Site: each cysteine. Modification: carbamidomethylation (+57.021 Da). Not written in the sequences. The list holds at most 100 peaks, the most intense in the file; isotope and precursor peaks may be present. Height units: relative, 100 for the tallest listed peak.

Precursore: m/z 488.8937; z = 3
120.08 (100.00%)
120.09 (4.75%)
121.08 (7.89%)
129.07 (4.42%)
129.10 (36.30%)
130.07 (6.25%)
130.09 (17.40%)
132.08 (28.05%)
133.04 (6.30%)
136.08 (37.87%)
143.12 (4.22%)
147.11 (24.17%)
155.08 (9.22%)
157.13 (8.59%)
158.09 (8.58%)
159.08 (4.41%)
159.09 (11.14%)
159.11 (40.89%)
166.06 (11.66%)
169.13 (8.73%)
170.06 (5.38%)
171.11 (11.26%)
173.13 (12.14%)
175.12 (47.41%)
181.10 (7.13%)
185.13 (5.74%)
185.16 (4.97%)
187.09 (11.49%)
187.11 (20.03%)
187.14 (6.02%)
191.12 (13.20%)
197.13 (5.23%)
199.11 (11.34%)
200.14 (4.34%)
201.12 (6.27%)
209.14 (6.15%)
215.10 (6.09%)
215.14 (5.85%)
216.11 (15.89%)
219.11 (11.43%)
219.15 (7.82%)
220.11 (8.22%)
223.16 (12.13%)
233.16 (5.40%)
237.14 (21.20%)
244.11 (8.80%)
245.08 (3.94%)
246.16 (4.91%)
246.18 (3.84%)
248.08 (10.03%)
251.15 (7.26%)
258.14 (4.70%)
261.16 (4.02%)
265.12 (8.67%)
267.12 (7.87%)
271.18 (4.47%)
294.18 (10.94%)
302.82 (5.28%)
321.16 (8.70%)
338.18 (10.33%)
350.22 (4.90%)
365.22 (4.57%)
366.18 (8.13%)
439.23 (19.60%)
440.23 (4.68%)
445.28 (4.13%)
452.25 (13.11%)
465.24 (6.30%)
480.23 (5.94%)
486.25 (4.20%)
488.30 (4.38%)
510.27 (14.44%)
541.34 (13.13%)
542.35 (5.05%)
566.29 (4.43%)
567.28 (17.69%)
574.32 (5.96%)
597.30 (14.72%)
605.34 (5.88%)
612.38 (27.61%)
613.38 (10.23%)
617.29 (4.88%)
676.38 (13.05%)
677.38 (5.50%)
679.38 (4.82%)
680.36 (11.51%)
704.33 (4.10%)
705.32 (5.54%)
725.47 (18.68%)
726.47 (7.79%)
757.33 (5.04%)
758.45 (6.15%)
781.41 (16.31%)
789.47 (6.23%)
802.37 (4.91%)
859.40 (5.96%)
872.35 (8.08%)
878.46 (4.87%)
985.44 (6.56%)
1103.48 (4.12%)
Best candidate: GWVHIDCSATYR [99%]
Molecular formula: C64H93N19O19S
Share of listed intensity explained: 23%
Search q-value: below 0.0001
Marked peaks: y1 = 175.12 | y2 = 338.18 | y3 = 439.23 | y4 = 510.27 | y5 = 597.30 | y6 = 757.33 | y7 = 872.35 | y8 = 985.44 | y11^2+ = 704.33 | b2 = 244.11 | b4 = 480.23 | y1-17 = 158.09 | y2-17 = 321.16 | a2 = 216.11 | internal VHI = 350.22 | internal HID = 366.18 | internal VHID = 465.24 | immonium C(cam) = 133.04 | immonium Y = 136.08 | immonium W = 159.09 | y3 iso1 = 440.23

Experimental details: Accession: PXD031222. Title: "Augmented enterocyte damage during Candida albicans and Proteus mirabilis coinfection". The study's record names Candida albicans and Proteus mirabilis HI4320. The sample: strain: HI4320; medium: KBM cell culture medium; treatment: none (unconditioned medium); time: 5 h. Protein cleavage by trypsin. For these measurements the instrument was Q Exactive HF.